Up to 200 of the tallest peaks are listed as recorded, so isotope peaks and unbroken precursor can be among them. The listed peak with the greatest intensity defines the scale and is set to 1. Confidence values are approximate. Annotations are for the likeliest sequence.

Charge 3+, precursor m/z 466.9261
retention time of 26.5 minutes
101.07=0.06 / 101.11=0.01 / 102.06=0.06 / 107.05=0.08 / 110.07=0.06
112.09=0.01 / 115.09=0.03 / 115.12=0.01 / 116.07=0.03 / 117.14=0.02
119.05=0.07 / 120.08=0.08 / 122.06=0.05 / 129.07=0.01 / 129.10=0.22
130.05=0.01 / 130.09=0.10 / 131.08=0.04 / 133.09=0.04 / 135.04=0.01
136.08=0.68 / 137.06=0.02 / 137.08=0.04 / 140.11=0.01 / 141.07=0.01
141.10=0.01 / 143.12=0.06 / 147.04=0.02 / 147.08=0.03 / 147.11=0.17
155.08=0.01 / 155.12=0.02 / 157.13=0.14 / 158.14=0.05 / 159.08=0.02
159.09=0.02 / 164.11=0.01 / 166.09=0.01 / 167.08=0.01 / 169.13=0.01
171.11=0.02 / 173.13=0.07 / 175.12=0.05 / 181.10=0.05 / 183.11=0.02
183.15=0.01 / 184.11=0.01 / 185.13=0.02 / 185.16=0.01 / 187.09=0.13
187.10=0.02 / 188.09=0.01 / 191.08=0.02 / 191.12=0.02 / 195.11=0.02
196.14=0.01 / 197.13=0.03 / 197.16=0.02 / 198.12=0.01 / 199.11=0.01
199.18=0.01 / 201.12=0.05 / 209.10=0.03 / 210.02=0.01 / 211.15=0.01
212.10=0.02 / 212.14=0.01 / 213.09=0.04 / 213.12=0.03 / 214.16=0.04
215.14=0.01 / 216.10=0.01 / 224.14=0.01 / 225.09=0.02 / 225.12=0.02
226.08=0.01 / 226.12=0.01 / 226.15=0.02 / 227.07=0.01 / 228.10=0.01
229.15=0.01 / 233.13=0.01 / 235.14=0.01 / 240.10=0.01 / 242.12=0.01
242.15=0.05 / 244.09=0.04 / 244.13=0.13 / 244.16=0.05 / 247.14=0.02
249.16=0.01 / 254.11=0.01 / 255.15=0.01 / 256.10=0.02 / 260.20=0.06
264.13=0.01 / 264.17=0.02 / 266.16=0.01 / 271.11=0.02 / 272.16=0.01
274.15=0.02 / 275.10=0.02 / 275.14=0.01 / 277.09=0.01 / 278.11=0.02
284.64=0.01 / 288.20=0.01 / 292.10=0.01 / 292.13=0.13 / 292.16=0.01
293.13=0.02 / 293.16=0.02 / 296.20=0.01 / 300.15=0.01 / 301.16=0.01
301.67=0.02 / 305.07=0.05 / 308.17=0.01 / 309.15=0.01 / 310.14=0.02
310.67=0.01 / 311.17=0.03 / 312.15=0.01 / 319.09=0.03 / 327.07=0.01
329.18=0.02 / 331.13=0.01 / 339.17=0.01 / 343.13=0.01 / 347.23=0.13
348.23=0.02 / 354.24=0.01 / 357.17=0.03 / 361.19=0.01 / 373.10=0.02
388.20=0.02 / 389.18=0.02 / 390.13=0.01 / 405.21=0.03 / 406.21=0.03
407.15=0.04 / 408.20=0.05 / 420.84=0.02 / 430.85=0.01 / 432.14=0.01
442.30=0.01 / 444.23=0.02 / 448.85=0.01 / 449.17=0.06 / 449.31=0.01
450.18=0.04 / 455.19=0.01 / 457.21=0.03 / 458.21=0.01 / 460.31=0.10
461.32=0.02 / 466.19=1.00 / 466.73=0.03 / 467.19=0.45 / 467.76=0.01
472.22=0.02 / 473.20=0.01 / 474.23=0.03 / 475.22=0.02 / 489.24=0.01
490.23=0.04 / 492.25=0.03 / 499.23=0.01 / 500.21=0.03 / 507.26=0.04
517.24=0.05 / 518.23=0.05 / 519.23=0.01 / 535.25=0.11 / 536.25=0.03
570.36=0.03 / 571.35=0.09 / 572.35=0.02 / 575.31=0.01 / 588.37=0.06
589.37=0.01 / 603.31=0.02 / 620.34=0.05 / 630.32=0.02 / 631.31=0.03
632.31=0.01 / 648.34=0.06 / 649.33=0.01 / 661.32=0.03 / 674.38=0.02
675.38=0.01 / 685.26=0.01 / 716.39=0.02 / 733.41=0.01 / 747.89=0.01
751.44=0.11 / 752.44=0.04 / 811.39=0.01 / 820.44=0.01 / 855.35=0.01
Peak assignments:
imm(Y): 136.08
y1-H2O: 129.10
y1: 147.11
y3: 347.23
b4: 535.25
y6: 751.44
y1-NH3: 130.09
y4: 460.31
y5-NH3: 571.35
imm(Q): 101.07
y2: 260.20
imm(E): 102.06
b5: 648.34
y5: 588.37
b4-NH3: 518.23
b4-H2O: 517.24
a5: 620.34
imm(Y) isotope: 137.08
y6 isotope: 752.44
a4: 507.26
b3: 406.21
int QLS-H2O: 311.17
y5-H2O: 570.36
int YQLS: 492.25
b4 isotope: 536.25
int IYQ: 405.21
b5-NH3: 631.31
int NEI: 357.17
y5-NH3 isotope: 572.35
b3-NH3: 389.18
a2: 264.17
int QLS: 329.18
b2-H2O: 274.15
y4 isotope: 461.32
y3 isotope: 348.23
b5-H2O: 630.32
b3-H2O: 388.20
y5 isotope: 589.37
y4-H2O: 442.30
b4-NH3 isotope: 519.23
b2: 292.16
b6: 811.39
int NEI-H2O: 339.17
a1: 101.11
b5-NH3 isotope: 632.31
Best candidate: KYNEIYQLSIK
Estimated confidence: very high
Molecular formula: C65H103N15O19 | Matched intensity: 35% | From protein: phosphatidylinositol 3-kinase (PF3D7_0515300, Q8I3V5) | Taxon: Plasmodium falciparum | Residues whose order the peaks leave open: K1-Y2

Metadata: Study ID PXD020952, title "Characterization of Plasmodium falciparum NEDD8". Material from Plasmodium falciparum D10 was analysed. Proteins were subjected to digestion with trypsin. Setup: Q Exactive HF, HCD.